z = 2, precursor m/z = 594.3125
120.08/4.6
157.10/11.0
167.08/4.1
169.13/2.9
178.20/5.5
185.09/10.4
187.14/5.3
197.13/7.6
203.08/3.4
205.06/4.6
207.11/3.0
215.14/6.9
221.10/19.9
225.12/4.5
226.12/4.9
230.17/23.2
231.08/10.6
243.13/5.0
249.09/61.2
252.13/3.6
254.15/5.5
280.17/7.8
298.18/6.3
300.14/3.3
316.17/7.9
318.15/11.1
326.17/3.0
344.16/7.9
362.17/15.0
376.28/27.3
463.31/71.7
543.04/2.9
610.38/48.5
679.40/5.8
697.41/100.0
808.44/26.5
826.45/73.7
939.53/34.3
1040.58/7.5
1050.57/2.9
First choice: M[Oxidation]TLESFSK[TMT6plex] 99%
Modified residues: oxidation on M1 and a TMT 6/10/11-plex tag on K8
Formula: C49[13C]4H87N10[15N]O17S
Precursor error: -0.2 ppm
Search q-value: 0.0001
Precursor neutral mass: 1186.610 Da
Residues the ladder does not order: none
Ions assigned: 376.28: y1 +K[TMT6plex] | 463.31: y2 +S | 610.38: y3 +F | 697.41: y4 +S | 826.45: y5 +E | 939.53: y6 +L | 1040.58: y7 +T | 249.09: b2 +M[Oxidation]T | 362.17: b3 +L | 679.40: y4-18 | 808.44: y5-18 | 185.09: b2-64 | 231.08: b2-18 | 298.18: b3-64 | 344.16: b3-18 | 221.10: a2 | 187.14: TL-28 internal | 197.13: TL-18 internal | 215.14: TL internal | 225.12: LE-18 internal | 243.13: LE internal | 120.08: Imm-F | 230.17: intact tag

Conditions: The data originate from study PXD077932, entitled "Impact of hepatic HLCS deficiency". Sample: Mus musculus. Sample conditions: run type: fraction series; material: liver; genotype: Hlcs floxed; time: 24 h fasted; tmt mix: eGFP-injected control and iCre-injected Hlcs liver knockout; fraction: 19. The proteins were cleaved with trypsin. The instrument was Orbitrap Fusion Lumos, and the fragmentation method was HCD.